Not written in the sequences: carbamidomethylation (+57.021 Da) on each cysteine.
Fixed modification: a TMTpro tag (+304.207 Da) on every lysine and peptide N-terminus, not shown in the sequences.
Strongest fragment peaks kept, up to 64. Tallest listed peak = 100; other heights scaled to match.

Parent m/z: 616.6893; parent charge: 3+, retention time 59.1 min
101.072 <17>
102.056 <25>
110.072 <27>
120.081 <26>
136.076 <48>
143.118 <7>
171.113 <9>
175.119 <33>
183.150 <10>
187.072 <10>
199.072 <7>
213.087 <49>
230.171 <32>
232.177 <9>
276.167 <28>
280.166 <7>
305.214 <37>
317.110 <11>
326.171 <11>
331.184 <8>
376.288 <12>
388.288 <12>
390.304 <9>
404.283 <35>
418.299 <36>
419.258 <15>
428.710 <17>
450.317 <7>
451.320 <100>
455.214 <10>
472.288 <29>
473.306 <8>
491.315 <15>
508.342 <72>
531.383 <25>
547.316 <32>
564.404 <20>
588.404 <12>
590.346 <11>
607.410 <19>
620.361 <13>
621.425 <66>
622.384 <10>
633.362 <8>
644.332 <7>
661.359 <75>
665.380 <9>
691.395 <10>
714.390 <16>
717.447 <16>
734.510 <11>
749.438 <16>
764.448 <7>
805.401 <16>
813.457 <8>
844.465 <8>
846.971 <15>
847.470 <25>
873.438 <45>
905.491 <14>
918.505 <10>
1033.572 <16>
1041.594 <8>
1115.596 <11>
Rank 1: VGETVDLVGLRETR
Conf.: very likely
Mods: only the fixed ones | Elemental formula: C73[13C]7H139N21[15N]2O26 | Theoretical neutral mass: 1847.0437 Da | Mass error: +1.3 ppm | Bond coverage: 6 of 13 | Observed mass: 1847.046 Da | Stretches of unproven order: G2-E3, V5-D6, L7-E12
Peaks accounted for: imm. E at 102.06 | y1 at 175.12 | y2 at 276.17 | cleaved tag at 305.21 | a1 at 376.29 | b1 at 404.28 | y8^2 at 472.29 | b3 at 590.35 | b4 at 691.40 | y6-NH3 at 714.39 | y7-NH3 at 813.46 | b6 at 905.49

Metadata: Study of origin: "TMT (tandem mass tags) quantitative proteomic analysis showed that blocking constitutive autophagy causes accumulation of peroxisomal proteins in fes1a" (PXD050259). The sample was taken from Arabidopsis thaliana. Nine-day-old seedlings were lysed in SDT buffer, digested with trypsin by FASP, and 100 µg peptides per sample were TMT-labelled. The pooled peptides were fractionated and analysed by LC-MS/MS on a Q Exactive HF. Digestion was done with trypsin. Recorded with HCD fragmentation (instrument: Q Exactive HF).